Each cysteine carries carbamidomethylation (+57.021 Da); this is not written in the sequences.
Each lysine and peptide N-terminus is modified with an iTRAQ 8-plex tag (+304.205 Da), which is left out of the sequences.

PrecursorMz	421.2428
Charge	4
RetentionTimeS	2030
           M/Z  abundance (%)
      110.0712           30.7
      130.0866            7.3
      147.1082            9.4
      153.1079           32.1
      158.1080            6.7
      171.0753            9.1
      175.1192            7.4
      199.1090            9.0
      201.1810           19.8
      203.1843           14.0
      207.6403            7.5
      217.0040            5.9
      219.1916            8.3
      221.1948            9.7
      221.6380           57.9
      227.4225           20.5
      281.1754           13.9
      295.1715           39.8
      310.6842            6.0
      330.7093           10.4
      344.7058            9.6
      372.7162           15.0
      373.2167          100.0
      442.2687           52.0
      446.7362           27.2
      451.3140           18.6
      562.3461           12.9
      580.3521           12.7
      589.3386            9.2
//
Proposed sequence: HFVGM(+15.99)LPEK (confident, 99%)
Backbone bonds with an ion: 7 of 8 | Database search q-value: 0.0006 | Measured neutral mass: 1680.942 Da | Residues the ladder does not order: L6-P7
What each peak is: 373.2167 -> b4^2 | 221.6380 -> b1^2 | 442.2687 -> b1 | 295.1715 -> b2^2 | 110.0712 -> H immonium | 446.7362 -> b5^2 | 451.3140 -> y1 | 562.3461 -> y2-H2O | 580.3521 -> y2 | 344.7058 -> b3^2 | 589.3386 -> b2

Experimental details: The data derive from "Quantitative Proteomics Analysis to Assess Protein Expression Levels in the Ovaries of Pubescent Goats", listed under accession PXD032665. Sampled organism(s): Capra hircus. Recorded for this sample: strain: Anhui white goat; material: ovary; itraq mix: prepubertal and pubertal ovaries. Protease for the digest: trypsin. Acquisition was done on Q Exactive HF.